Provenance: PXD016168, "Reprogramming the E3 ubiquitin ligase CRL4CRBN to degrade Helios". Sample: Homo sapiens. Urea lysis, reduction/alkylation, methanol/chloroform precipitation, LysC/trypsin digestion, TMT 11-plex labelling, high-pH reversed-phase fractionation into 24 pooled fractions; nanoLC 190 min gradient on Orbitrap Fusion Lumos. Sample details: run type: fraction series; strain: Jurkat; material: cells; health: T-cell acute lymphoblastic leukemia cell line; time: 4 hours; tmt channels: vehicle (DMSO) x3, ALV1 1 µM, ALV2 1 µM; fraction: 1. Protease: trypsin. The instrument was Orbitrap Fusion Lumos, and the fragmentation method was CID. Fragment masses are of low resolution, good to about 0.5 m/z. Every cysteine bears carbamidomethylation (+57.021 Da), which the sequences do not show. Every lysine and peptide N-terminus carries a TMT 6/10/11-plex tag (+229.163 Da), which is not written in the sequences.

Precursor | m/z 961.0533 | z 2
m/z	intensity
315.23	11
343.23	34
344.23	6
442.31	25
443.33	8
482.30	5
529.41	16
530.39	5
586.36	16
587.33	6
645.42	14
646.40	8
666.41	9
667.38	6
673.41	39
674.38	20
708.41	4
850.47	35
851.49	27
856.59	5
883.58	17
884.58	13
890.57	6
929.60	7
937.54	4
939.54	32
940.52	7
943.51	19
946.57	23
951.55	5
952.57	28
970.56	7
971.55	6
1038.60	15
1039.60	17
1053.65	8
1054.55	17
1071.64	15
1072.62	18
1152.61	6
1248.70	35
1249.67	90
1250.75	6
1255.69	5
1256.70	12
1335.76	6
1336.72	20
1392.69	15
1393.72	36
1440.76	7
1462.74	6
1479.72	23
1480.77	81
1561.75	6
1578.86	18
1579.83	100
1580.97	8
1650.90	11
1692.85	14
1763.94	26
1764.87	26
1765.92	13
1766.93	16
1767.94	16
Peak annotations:
  482.30 y4
  666.41 y6
  850.47 y8
  951.55 y9
  1038.60 y10
  1248.70 y12
  1335.76 y13
  1392.69 y14
  1479.72 y15
  1578.86 y16
  343.23 b1
  442.31 b2
  529.41 b3
  586.36 b4
  673.41 b5
  883.58 b7
  970.56 b8
  1071.64 b9
  1255.69 b11
  1462.74 y15-NH3
  1561.75 y16-NH3
  1053.65 b9-H2O
  315.23 a1
  645.42 a5
  443.33 b2 isotope
  530.39 b3 isotope
  587.33 b4 isotope
  674.38 b5 isotope
Assignment: IVSGSPISTPSPSPLPR
Match confidence: confident, 99%
Modifications: only the fixed ones; Precursor error: +1.9 ppm; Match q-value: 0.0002; Protein match: YEATS domain-containing protein 2 (YEATS2, Q9ULM3); Precursor neutral mass: 1920.092 Da; Order not shown by the fragments: P6-I7, P10-S11, P12-S13, P14-R17